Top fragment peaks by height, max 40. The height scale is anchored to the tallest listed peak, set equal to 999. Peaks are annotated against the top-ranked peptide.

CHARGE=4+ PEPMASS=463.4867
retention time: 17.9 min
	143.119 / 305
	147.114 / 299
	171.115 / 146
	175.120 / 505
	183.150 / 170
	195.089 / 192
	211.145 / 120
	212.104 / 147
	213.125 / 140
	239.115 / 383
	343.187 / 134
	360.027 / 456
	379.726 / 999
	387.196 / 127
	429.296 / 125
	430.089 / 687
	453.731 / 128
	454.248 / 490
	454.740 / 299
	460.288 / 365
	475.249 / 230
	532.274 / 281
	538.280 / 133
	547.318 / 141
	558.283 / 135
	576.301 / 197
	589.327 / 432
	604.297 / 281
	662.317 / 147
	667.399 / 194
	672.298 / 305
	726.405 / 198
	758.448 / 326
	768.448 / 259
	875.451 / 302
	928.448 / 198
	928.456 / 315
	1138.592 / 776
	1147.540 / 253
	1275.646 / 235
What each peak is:
y1	175.12
b2	239.12
y4	460.29
y14^3	538.28
b5-H2O	558.28
y5	589.33
y15^2	875.45
y8	928.45
y10	1138.59
y11	1275.65
Peptide: THVTHHPISDHEATLR
Assignment confidence: 0.50
Other possibilities: THVTHHPLSDHEATLR - 0.50
The I/L forms fit the peaks equally well.
Measured neutral mass: 1849.918 Da

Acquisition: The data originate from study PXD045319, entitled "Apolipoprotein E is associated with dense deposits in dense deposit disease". Sample from Homo sapiens. Sample conditions: material: laser-microdissected glomeruli (FFPE kidney biopsy); clinical group: dense deposit disease. Protein cleavage by trypsin.